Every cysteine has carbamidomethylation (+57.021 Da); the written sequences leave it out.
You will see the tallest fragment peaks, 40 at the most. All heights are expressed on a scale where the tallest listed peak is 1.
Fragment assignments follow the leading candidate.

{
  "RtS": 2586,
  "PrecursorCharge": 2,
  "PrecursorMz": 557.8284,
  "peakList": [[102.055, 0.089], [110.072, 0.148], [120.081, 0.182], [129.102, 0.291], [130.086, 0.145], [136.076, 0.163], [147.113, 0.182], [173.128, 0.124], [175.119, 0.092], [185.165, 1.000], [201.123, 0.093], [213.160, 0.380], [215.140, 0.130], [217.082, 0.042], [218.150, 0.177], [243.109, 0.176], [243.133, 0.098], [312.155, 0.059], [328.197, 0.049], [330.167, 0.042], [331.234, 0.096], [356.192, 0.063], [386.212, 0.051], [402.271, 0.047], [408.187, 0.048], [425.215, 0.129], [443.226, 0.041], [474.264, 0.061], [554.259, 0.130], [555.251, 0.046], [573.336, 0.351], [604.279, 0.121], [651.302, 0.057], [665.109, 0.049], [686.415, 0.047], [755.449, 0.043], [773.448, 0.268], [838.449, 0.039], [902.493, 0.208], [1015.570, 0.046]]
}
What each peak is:
147.113: y1
218.150: y2
331.234: y3
402.271: y4
573.336: y6
686.415: y7
773.448: y8
902.493: y9
1015.570: y10
213.160: b2
129.102: y1-H2O
130.086: y1-NH3
201.123: y2-NH3
185.165: a2
215.140: internal LE-CO
217.082: internal ES
243.109: internal GNA
243.133: internal LE
312.155: internal LES-H2O
330.167: internal LES
356.192: internal IGNA
102.055: imm. E
Proposed peptide: VLESIGNAIAK (very high, 99%)
Precursor mass error: +2.6 ppm; Matched intensity: 72%; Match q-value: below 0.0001; Precursor neutral mass: 1113.642 Da; Order taken from the database: G6-N7

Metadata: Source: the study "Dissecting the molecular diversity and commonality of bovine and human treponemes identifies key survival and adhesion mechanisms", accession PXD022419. Enzyme used for proteolysis: trypsin. Data acquired on Q Exactive.